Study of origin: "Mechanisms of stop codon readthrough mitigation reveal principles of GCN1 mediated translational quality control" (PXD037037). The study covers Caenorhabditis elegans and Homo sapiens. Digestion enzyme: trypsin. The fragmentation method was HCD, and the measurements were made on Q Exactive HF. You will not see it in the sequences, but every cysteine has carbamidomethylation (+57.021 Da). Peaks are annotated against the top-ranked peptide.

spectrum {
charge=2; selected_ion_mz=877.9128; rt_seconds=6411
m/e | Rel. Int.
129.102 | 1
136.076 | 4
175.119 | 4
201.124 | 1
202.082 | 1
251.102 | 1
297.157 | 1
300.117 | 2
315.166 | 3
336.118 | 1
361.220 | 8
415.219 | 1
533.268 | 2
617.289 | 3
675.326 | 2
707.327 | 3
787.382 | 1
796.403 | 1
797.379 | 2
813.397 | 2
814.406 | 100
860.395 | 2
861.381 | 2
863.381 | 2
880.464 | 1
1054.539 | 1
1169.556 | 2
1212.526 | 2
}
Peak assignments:
136.076: imm(Y)
175.119: y1
675.326: y12-CH4SO++
707.327: y12++
1054.539: y9
1169.556: y10
ID: VAGNPM(ox)N(deam)GENVYGFIR
Chance of being right: 75%
Alternatives: none found
Measured neutral mass: 1753.811 Da